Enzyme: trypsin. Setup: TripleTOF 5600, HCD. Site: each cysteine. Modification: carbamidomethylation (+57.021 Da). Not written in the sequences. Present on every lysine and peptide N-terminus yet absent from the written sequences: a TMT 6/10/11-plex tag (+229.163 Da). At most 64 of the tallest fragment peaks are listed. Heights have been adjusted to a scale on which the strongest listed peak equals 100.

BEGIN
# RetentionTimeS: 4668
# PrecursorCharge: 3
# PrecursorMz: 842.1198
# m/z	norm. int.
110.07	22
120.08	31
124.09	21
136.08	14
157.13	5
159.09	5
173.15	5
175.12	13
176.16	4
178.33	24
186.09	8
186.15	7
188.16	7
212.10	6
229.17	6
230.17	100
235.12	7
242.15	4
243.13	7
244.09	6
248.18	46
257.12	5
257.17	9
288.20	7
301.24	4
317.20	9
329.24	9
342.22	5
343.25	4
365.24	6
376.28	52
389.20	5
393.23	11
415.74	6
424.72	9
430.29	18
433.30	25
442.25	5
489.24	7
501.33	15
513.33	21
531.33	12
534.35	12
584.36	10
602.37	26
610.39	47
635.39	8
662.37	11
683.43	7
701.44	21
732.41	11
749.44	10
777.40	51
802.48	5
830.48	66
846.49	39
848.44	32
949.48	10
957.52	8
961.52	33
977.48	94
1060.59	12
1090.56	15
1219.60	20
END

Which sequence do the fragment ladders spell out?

A precursor at m/z 842.1198 with charge 3+ means a neutral mass of 2523.338 Da.

Reading the y ions from the C-terminus, with water plus a proton (19.018) as the start:
y1 376.28: +357.26 = K(+229.16)
y2 433.30: +57.02 = G
y3 534.35: +101.05 = T
y4 635.39: +101.04 = T
y5 749.44: +114.05 = N
y6 846.49: +97.05 = P
Delta mass, final y ion to intact peptide (MH+): 1677.85 = a stretch of undetermined residues

Reading the b ions from the N-terminus, with a proton (1.007) as the start:
b1 329.24: +328.23 = V with the terminal +229.16
b2 430.29: +101.05 = T
b3 531.33: +101.04 = T
b4 662.37: +131.04 = M
b5 777.40: +115.03 = D
b6 848.44: +71.04 = A
b7 977.48: +129.04 = E
b8 1090.56: +113.08 = L/I
b9 1219.60: +129.04 = E

b 1219.60 plus y 846.49 differs from the neutral mass plus two protons by 459.26 = a stretch of undetermined residues

These steps get as far as VTTMDAELE[459.26 Da]PNTTGK, leaving the gaps open. L is written for L/I.

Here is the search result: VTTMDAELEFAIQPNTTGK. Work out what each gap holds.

- FAIQ: calculated 459.248, observed 459.26
Peptide mass: 2523.330 Da (calculated).

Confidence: high
Fragment assignments: 376.28 [y1], 433.30 [y2], 534.35 [y3], 635.39 [y4], 749.44 [y5], 846.49 [y6], 329.24 [b1], 430.29 [b2], 531.33 [b3], 662.37 [b4], 777.40 [b5], 848.44 [b6], 977.48 [b7], 1090.56 [b8], 1219.60 [b9], 732.41 [y5-NH3], 957.52 [y7-NH3], 301.24 [a1], 949.48 [a7], 212.10 [PN internal], 242.15 [IQ internal], 243.13 [EL internal], 120.08 [imm. F], 230.17 [intact tag]